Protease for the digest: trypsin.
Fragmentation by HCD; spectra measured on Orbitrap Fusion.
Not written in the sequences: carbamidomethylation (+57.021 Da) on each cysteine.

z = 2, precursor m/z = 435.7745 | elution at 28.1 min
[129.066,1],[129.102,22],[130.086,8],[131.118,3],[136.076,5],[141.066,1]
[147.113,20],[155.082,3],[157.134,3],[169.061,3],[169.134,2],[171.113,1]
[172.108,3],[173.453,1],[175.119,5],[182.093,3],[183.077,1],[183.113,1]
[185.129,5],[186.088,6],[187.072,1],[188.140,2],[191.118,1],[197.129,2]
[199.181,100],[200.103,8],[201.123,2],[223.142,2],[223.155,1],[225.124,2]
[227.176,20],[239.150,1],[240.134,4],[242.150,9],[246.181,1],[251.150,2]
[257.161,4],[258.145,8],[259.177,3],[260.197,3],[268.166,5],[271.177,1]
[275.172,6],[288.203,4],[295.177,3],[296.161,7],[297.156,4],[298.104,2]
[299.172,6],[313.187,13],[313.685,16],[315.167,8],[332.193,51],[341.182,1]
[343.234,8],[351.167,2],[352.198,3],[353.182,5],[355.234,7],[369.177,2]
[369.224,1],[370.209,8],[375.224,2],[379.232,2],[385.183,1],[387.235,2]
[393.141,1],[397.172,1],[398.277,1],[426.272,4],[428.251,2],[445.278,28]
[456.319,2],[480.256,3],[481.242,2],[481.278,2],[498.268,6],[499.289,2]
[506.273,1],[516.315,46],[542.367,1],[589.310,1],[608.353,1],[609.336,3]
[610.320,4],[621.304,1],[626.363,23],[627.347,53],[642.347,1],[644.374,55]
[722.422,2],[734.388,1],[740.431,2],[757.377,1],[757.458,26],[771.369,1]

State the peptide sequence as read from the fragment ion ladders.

Charge 2+ and m/z 435.7745 put the neutral mass of the precursor at 869.534 Da.

Series: y; read from: C-terminus; start: water plus a proton (19.018):
y1 147.113: +128.095 = K
y2 275.172: +128.059 = Q
y3 332.193: +57.021 = G
y4 445.278: +113.085 = L/I
y5 516.315: +71.037 = A
y6 644.374: +128.059 = Q
y7 757.458: +113.084 = L/I
Spacing between the final y ion and MH+: 113.08 = L/I

Reading from the N-terminal end, the b series starts at a proton (1.007):
b2 227.176: +226.169 = a gap consistent with L/I + L/I
b3 355.234: +128.058 = Q
b4 426.272: +71.038 = A

LLQAIGQK matches; calculated mass 869.533 Da. The mass differences alone cannot distinguish L from I.

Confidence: 99%
Fragment annotation: 129.102 = y1-H2O, 130.086 = y1-NH3, 147.113 = y1, 157.134 = internal AI-CO, 171.113 = internal IG, 172.108 = internal QA-CO, 185.129 = internal AI, 186.088 = internal GQ, 199.181 = a2, 200.103 = internal QA, 223.142 = y4^2, 227.176 = b2, 242.150 = internal LQ, 257.161 = y2-H2O, 258.145 = y2-NH3, 275.172 = y2, 299.172 = internal IGQ, 313.187 = internal LQA, 315.167 = y3-NH3, 332.193 = y3, 355.234 = b3, 370.209 = internal QAIG, 379.232 = y7^2, 398.277 = a4, 426.272 = b4, 428.251 = y4-NH3, 445.278 = y4, 499.289 = y5-NH3, 516.315 = y5, 627.347 = y6-NH3, 644.374 = y6, 740.431 = y7-NH3, 757.458 = y7